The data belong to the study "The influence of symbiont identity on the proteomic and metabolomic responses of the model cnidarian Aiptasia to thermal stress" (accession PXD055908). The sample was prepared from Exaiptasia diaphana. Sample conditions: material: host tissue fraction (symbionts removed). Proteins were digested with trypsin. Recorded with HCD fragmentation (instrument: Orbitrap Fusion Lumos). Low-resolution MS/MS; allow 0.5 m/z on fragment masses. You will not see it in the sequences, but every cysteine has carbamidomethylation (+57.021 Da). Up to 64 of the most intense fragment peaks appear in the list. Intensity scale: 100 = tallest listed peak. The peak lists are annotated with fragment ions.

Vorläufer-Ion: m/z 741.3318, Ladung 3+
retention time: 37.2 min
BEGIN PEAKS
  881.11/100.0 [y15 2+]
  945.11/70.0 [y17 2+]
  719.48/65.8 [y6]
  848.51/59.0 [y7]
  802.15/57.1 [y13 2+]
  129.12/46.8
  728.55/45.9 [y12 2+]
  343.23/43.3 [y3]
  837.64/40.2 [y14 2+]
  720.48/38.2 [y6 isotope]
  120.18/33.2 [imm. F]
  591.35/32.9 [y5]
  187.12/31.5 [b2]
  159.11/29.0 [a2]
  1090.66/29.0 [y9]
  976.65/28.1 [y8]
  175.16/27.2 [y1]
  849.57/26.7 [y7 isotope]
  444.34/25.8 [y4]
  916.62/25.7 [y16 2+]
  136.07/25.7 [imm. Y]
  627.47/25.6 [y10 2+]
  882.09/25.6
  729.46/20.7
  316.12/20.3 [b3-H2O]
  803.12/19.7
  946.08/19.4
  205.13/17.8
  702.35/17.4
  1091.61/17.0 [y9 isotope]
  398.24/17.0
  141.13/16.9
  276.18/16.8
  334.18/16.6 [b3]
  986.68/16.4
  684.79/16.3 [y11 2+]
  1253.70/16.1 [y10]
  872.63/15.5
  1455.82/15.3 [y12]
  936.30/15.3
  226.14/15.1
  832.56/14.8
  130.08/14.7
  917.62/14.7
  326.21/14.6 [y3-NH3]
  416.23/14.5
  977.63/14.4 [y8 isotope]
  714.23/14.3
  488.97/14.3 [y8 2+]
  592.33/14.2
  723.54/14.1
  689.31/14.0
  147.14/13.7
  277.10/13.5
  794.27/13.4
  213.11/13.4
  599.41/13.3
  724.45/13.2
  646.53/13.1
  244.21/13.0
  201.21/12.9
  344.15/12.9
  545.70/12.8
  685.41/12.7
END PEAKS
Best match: GEM(+15.99)GASAFSDYNKEQFTPAR
Estimated probability: 0.99
Elemental formula: C95H140N26O34S; Theoretical neutral mass: 2220.9746 Da; Explained intensity: 64%; Bonds covered: 17 of 19; From protein: F-actin-capping protein subunit alpha (A0A913WUY5); Organism: Exaiptasia diaphana; Neutral mass: 2220.974 Da; Residues whose order the peaks leave open: G1-E2, P18-A19